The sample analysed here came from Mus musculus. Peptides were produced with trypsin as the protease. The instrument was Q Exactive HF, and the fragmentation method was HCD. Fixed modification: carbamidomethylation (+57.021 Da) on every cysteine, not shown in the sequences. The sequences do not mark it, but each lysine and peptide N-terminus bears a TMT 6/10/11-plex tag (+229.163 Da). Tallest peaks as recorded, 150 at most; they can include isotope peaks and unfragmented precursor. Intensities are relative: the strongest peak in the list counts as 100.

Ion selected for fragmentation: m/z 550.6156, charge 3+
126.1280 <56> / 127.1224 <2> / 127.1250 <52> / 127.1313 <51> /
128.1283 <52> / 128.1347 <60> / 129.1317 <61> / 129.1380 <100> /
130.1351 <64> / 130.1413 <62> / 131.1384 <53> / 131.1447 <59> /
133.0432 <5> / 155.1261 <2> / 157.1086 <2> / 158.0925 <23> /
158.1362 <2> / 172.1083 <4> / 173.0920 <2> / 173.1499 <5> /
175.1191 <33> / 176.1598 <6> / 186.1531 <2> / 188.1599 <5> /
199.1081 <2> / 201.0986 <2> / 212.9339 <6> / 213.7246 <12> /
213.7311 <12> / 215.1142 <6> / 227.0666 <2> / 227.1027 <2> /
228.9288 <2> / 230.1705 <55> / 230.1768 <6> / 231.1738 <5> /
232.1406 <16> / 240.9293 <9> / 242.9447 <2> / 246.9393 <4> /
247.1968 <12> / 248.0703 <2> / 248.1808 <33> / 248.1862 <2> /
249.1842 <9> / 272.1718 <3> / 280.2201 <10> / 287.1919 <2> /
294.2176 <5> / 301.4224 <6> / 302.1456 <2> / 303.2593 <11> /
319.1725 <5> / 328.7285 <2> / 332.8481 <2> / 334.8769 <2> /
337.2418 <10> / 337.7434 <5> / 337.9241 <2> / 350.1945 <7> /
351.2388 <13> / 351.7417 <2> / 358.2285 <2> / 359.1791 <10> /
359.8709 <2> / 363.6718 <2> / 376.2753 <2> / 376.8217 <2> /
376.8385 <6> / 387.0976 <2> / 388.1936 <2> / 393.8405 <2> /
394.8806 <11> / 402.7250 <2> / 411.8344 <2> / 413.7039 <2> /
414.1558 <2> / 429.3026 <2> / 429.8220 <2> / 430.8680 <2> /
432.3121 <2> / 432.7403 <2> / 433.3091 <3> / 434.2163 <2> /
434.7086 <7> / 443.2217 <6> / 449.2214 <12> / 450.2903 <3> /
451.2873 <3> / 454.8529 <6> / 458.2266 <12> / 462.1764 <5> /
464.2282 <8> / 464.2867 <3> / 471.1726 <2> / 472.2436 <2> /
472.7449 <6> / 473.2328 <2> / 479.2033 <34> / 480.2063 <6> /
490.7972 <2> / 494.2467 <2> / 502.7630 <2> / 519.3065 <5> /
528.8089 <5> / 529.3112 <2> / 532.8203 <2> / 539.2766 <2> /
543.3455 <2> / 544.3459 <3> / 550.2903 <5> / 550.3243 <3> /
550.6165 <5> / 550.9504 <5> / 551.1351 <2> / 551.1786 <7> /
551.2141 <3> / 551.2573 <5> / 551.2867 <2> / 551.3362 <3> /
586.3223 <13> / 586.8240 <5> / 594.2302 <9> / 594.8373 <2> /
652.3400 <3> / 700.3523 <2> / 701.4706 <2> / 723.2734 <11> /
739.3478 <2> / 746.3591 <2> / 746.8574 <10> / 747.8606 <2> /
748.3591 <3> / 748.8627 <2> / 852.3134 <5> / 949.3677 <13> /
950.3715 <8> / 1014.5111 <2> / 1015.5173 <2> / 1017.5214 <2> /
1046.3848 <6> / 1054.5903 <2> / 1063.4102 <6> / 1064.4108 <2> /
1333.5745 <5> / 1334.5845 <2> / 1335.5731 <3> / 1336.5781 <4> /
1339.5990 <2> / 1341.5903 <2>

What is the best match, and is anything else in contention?
KNPEEDCSGR (high)

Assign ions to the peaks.
175.1191 [y1 +R] | 232.1406 [y2 +G] | 319.1725 [y3 +S] | 479.2033 [y4 +C] | 594.2302 [y5 +D] | 723.2734 [y6 +E] | 852.3134 [y7 +E] | 949.3677 [y8 +P] | 1063.4102 [y9 +N] | 294.2176 [b1++ +K] | 701.4706 [b2 +N] | 351.2388 [b2++] | 464.2867 [b4++ +PE] | 528.8089 [b5++ +E] | 586.3223 [b6++ +D] | 157.1086 [y1-H2O] | 158.0925 [y1-NH3] | 215.1142 [y2-NH3] | 302.1456 [y3-NH3] | 462.1764 [y4-NH3] | 1046.3848 [y9-NH3] | 550.6165 [p+++] | 471.1726 [internal-PEED] | 133.0432 [imm(C(cam))] | 230.1705 [intact tag] | 126.1280 [reporter] | 127.1224 [reporter] | 127.1250 [reporter] | 127.1313 [reporter] | 128.1283 [reporter] | 128.1347 [reporter] | 129.1317 [reporter] | 129.1380 [reporter] | 130.1351 [reporter] | 130.1413 [reporter] | 131.1384 [reporter] | 131.1447 [reporter] | 231.1738 [intact tag isotope] | 351.7417 [b2++ isotope] | 480.2063 [y4 isotope] | 529.3112 [b5++ isotope] | 550.9504 [p+++ isotope] | 586.8240 [b6++ isotope] | 950.3715 [y8 isotope] | 1064.4108 [y9 isotope]

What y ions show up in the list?
y1, y2, y3, y4, y5, y6, y7, y8 and y9.

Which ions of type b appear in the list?
b1, b2, b4, b5 and b6.

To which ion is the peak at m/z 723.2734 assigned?
The peak at m/z 723.2734 is assigned to y6, which represents the last 6 residues (EDCSGR), charge 1+.

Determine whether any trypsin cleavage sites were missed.
1, C-terminal to K1.